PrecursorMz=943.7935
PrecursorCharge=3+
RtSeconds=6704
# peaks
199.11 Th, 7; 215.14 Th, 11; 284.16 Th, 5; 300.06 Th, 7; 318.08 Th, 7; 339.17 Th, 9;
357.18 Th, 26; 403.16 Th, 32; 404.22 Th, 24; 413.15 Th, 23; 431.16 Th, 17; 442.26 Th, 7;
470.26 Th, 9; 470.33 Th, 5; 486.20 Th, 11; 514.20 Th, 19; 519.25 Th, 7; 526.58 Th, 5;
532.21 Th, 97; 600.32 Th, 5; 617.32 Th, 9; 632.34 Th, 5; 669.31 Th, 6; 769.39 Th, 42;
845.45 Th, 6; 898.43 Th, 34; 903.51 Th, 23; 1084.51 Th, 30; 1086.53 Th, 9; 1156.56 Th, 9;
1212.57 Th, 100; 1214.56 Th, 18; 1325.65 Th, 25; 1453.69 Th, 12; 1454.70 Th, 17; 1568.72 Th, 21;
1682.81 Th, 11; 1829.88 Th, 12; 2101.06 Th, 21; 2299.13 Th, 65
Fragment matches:
199.11: internal TP
215.14: internal LT
300.06: b3-H2O+
318.08: b3+
357.18: internal LDQ
403.16: a4+
404.22: y3+
413.15: b4-H2O+
431.16: b4+
470.26: internal LDQI
514.20: b5-H2O+
519.25: y4+
532.21: b5+
632.34: y5+
769.39: y6+
898.43: y7+
1084.51: y8+
1212.57: y10+
1325.65: y11+
1453.69: y12+
1454.70: y12+ 13C
1568.72: y13+
Suggested sequence: C[Pyro-carbamidomethyl]SSLTPTSALFLDQIGAWEHLDQTR
Assignment confidence: more likely than not, 70%
Neutral mass: 2828.359 Da

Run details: The sample was obtained from Sordaria macrospora. Conditions of this sample: strain: R19027 (wild type); genotype: wild type; genome: PRJNA391581; material: mycelium; time: 7 days; medium: BMM liquid medium; method: trypsin digestion, pH 8. Digestion: trypsin.